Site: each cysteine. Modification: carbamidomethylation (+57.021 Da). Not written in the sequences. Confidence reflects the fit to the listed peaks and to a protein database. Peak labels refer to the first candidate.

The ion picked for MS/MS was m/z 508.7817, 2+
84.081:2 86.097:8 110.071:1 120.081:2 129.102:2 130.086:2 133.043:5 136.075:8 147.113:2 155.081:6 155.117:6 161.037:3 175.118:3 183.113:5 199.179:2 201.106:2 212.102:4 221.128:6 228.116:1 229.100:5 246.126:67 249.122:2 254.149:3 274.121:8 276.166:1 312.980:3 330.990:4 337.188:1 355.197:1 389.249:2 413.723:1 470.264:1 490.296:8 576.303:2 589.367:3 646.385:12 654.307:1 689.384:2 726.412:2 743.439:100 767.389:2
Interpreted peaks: 175.118 is y1 +R, 276.166 is y2 +T, 389.249 is y3 +I, 490.296 is y4 +T, 589.367 is y5 +V, 646.385 is y6 +G, 743.439 is y7 +P, 274.121 is b2 +CL, 726.412 is y7-17, 133.043 is a1, 246.126 is a2, 155.081 is int PG, 254.149 is int PGV, 355.197 is int PGVT, 86.097 is Imm-L/I
Best match: CLPGVTITR
Confidence in the match: confident
Modified residues: only the fixed ones | Formula: C43H77N13O13S | Error: +0.4 ppm | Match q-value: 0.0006 | Neutral mass: 1015.549 Da | Stretches of unproven order: C1-L2

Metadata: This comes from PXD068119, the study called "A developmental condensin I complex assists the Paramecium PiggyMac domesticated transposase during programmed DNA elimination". The sample is from Paramecium tetraurelia. Proteins were cut into peptides with trypsin. The mass spectrometer was timsTOF Pro 2.